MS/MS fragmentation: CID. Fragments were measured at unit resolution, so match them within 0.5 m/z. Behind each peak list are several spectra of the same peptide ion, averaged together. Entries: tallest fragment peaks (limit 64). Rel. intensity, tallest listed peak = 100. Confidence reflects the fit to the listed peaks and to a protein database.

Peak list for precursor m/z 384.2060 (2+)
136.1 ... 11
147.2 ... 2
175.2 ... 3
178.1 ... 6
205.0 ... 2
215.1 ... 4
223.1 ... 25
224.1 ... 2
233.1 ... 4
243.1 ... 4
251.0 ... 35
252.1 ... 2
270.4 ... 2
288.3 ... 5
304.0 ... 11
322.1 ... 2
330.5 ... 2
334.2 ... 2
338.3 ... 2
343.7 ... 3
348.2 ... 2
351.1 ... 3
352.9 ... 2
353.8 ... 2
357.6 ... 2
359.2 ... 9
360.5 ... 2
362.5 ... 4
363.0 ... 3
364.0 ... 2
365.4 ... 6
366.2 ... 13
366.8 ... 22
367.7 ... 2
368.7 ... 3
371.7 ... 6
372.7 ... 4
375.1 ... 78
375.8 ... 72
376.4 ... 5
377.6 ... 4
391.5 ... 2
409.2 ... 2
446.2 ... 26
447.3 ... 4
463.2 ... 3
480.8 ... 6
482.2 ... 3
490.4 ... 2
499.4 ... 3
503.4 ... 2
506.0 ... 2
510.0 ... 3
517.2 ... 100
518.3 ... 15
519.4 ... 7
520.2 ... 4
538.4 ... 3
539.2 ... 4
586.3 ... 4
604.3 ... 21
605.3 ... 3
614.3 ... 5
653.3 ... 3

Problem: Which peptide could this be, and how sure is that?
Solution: YSASALR (confident)

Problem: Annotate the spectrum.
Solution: 175.2 y1+, 288.3 y2+, 359.2 y3+, 446.2 y4+, 517.2 y5+, 604.3 y6+, 251.0 b2+, 322.1 b3+, 409.2 b4+, 586.3 y6-H2O+, 233.1 b2-H2O+, 304.0 b3-H2O+, 223.1 a2+, 375.1 parent-H2O++, 447.3 y4+ isotope, 518.3 y5+ isotope, 605.3 y6+ isotope

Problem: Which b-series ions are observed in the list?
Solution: b2, b3 and b4.

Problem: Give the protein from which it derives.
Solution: AMP nucleosidase (amn, P0AE12), residues 387 to 393.

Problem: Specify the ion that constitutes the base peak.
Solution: The signal at m/z 517.2 is annotated y5+: the last 5 residues (ASALR), charge 1+.

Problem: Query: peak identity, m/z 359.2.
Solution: The ion at m/z 359.2 is y3+, corresponding to the last 3 residues (ALR), charge 1+.